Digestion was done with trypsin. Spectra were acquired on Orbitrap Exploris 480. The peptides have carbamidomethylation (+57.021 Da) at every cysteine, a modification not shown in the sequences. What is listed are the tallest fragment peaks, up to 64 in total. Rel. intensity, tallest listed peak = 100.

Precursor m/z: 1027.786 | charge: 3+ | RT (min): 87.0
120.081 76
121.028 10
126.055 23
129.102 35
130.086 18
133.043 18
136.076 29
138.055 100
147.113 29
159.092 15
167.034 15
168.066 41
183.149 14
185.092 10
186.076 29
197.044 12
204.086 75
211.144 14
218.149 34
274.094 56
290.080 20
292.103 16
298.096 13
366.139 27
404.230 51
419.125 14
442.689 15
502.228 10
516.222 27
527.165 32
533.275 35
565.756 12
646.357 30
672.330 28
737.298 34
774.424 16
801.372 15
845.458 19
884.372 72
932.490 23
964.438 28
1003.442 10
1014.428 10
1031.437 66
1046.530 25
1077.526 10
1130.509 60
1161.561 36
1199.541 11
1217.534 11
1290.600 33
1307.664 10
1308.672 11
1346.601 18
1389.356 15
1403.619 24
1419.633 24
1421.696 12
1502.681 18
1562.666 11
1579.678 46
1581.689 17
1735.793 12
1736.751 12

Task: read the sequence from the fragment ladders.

The precursor sits at m/z 1027.786 with charge 3+, so the neutral mass is 3080.336 Da.

y ladder (C-terminus first), start = water + proton (19.018):
y1 147.113: +128.095 = K
y2 218.149: +71.036 = A
y3 404.230: +186.081 = W
y4 533.275: +129.045 = E
y5 646.357: +113.082 = L/I
y6 774.424: +128.067 = Q
y7 845.458: +71.034 = A
y8 932.490: +87.032 = S
y9 1046.530: +114.040 = N
y10 1161.561: +115.031 = D
y11 1290.600: +129.039 = E
y12 1419.633: +129.033 = E
y13 1579.678: +160.045 = C(+57.02)
Delta (MH+ - last y): 1501.67 = a gap that this step does not resolve

b series, read from the N-terminus, beginning at a proton (1.007):
b2 298.096: +297.089 = a gap that may be C(+57.02) + H (this step gives no order)
b4 527.165: +229.069 = a gap that may be D + N (this step gives no order)
b6 737.298: +210.133 = a gap that may be L/I + P (this step gives no order)
b7 884.372: +147.074 = F
b8 1031.437: +147.065 = F
b9 1130.509: +99.072 = V
b10 1217.534: +87.025 = S
b(n) 1502.681: +285.147 = a gap that may be E + R, or V + W (this step gives no order)

Combined: [297.089][229.069][210.133]FFVS[285.147]CEEDNSAQLEWAK. These steps give only the mass of each gap. Each L may be isoleucine.

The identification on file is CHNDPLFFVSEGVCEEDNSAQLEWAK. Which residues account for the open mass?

- C(+57.02)H: calculated 297.090, observed 297.089
- ND: calculated 229.070, observed 229.069
- PL: calculated 210.137, observed 210.133
- EGV: calculated 285.132, observed 285.147
Peptide mass: 3080.328 Da (calculated).

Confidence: confident
Marked peaks:
| m/z | ion |
|---|---|
| 120.081 | Imm-F |
| 129.102 | y1-H2O |
| 130.086 | y1-NH3 |
| 133.043 | a1 |
| 147.113 | y1 |
| 159.092 | Imm-W |
| 183.149 | internal PL-CO |
| 211.144 | internal PL |
| 218.149 | y2 |
| 290.080 | internal CE |
| 298.096 | b2 |
| 404.230 | y3 |
| 419.125 | internal CEE |
| 442.689 | b7++ |
| 516.222 | b8++ |
| 527.165 | b4 |
| 533.275 | y4 |
| 565.756 | b9++ |
| 646.357 | y5 |
| 737.298 | b6 |
| 774.424 | y6 |
| 845.458 | y7 |
| 884.372 | b7 |
| 932.490 | y8 |
| 1003.442 | a8 |
| 1014.428 | b8-NH3 |
| 1031.437 | b8 |
| 1046.530 | y9 |
| 1130.509 | b9 |
| 1161.561 | y10 |
| 1199.541 | b10-H2O |
| 1217.534 | b10 |
| 1290.600 | y11 |
| 1346.601 | b11 |
| 1403.619 | b12 |
| 1419.633 | y12 |
| 1502.681 | b13 |
| 1562.666 | y13-NH3 |
| 1579.678 | y13 |
| 1735.793 | y15 |